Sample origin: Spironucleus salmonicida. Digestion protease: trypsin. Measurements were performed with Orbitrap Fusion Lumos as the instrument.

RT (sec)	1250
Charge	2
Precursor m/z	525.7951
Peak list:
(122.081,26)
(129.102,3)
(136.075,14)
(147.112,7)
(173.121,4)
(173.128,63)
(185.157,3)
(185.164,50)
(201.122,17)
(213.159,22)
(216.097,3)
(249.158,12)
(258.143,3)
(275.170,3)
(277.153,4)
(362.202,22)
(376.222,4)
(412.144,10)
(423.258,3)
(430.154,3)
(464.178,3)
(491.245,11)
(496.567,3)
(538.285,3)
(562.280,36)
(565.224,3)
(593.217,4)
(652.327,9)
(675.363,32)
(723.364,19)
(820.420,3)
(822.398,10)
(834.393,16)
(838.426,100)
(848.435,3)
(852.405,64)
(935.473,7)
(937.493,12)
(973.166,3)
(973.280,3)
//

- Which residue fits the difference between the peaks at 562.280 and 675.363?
  The difference is 113.083, which corresponds to leucine or isoleucine (L/I), residue mass 113.084.

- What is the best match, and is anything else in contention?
  IVYLAESQK - 0.99

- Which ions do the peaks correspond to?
  129.102 (y1-H2O), 136.075 (Y immonium), 147.112 (y1), 185.164 (a2), 213.159 (b2), 216.097 (internal-SQ), 249.158 (internal-YL-CO), 258.143 (y2-NH3), 275.170 (y2), 277.153 (internal-YL), 362.202 (y3), 376.222 (b3), 491.245 (y4), 562.280 (y5), 675.363 (y6), 820.420 (y7-H2O), 838.426 (y7), 937.493 (y8)
Probably mixed in: SIEANDYIK [z=2] - 201.122 (b2), 423.258 (y3), 538.285 (y4), 652.327 (y5), 723.364 (y6), 852.405 (y7)